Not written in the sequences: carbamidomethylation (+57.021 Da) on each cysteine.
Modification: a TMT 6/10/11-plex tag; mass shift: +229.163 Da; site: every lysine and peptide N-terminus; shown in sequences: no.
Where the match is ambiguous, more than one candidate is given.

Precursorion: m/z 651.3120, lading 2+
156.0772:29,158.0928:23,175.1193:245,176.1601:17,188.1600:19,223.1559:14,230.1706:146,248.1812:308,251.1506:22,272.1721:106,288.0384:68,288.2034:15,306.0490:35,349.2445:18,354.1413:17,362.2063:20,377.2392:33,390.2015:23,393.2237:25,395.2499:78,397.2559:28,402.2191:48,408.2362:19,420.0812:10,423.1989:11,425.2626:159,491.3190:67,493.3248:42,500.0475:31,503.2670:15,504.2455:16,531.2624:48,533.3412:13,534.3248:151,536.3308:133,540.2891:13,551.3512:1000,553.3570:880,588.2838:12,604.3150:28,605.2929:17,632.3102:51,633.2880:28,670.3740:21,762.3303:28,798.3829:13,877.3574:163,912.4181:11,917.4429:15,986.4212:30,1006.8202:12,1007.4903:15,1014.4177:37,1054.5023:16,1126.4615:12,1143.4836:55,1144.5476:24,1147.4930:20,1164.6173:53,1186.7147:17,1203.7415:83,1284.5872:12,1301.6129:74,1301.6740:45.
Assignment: CNEEDHLR
Match confidence: 65%
Close rivals: CNEEDHIR 30%
Leucine and isoleucine cannot be told apart here.
Peak labels under the best match: y1-NH3 at 158.0928 | y1 at 175.1193 | whole tag at 230.1706 | y2 at 288.2034 | a1 at 362.2063 | b1 at 390.2015 | y3-NH3 at 408.2362 | y3 at 425.2626 | b2 at 504.2455 | y4 at 540.2891 | a3 at 605.2929 | b3 at 633.2880 | b4 at 762.3303 | y6 at 798.3829 | b5 at 877.3574 | y7 at 912.4181 | a6 at 986.4212 | b6 at 1014.4177 | precursor at 1301.6129

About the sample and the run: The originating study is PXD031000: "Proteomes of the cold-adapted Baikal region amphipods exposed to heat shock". Recorded for this sample: organism: Eulimnogammarus verrucosus; material: whole body; mixed conditions: heat shock (24.6 °C, 24 h), control 6 °C before and after exposition, pooled reference. The protease used was trypsin. The mass spectrometer used for acquisition was Q Exactive. These are deconvoluted peaks, so an ion of higher charge, the precursor included, can appear at its 1+ m/z.